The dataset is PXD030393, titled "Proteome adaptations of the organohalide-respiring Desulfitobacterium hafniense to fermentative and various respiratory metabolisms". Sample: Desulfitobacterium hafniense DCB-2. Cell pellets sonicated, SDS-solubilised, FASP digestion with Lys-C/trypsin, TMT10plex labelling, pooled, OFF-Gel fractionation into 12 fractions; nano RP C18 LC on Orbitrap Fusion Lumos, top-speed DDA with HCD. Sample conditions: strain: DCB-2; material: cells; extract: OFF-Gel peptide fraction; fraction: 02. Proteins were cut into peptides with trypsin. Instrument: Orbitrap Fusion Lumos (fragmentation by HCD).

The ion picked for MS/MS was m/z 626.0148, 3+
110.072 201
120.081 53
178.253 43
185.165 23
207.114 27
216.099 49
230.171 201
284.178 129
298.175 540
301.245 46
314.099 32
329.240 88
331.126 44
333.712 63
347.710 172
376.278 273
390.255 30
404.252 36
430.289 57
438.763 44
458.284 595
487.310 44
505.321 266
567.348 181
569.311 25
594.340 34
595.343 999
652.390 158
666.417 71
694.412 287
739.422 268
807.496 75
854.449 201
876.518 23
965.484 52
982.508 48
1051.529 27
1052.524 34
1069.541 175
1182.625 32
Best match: (+229.16)-VEHVISQDSFEK(+229.16)
Conf.: 99%
Modified residues: a TMT 6/10/11-plex tag on the N-terminus and a TMT 6/10/11-plex tag on K12
Monoisotopic mass: 1875.0144 Da
Explained intensity: 93%
Bonds covered: 11 of 11
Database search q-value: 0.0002
From protein: Iron (Metal) dependent repressor, DtxR family (Dhaf_3457, B8FQ14)
Protein's organism: Desulfitobacterium hafniense
Neutral mass: 1875.023 Da
Stretches of unproven order: none
Peak annotations:
110.07 → imm(H)
120.08 → imm(F)
216.10 → internal SQ
230.17 → tag ion
298.18 → b3++
301.25 → a1
329.24 → b1
331.13 → internal SQD
347.71 → b4++
376.28 → y1
404.25 → b5++
430.29 → a2
438.76 → b6-H2O++
458.28 → b2
487.31 → y2-H2O
505.32 → y2
567.35 → a3
569.31 → b8++
595.34 → b3
652.39 → y3
666.42 → a4
694.41 → b4
739.42 → y4
807.50 → b5
854.45 → y5
876.52 → b6-H2O
965.48 → y6-NH3
982.51 → y6
1051.53 → y7-H2O
1052.52 → y7-NH3
1069.54 → y7
1182.63 → y8